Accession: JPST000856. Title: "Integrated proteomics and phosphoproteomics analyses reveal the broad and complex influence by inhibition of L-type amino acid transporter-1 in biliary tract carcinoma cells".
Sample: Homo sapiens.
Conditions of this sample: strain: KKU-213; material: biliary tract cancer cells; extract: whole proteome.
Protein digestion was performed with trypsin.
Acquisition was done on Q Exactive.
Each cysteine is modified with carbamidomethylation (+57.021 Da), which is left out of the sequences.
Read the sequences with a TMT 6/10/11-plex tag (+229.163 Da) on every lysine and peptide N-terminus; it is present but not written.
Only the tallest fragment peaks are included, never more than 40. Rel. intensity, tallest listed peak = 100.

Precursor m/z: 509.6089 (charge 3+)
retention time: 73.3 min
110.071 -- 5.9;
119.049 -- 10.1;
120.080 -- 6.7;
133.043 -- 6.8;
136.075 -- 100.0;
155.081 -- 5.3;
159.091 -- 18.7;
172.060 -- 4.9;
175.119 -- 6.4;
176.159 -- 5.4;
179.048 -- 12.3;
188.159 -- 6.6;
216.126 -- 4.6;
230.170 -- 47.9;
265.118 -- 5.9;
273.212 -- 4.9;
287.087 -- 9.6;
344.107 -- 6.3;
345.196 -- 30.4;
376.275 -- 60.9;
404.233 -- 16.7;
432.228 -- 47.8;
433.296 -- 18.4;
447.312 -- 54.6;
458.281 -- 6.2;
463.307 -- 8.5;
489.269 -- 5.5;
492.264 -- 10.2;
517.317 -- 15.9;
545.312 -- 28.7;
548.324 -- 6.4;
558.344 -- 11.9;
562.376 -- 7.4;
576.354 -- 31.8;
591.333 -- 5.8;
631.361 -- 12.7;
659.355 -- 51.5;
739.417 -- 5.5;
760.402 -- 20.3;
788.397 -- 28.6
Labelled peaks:
376.28 → y1 +K
447.31 → y2 +A
576.35 → y3 +E
739.42 → y4 +Y
345.20 → b1 +D
432.23 → b2 +S
545.31 → b3 +L
659.36 → b4 +N
788.40 → b5 +E
558.34 → y3-H2O
404.23 → a2
517.32 → a3
631.36 → a4
760.40 → a5
136.08 → Imm-Y
230.17 → intact tag
Best candidate: DSLNEYEAK - confident
Mods: only the fixed ones
Calculated monoisotopic mass: 1525.8030 Da
Precursor mass error: +1.2 ppm
Cleavages seen: 8 of 8
Protein: Laminin subunit alpha-3 (LAMA3, Q16787)
Protein positions: 2026-2034
Order not fixed by the main ion series: none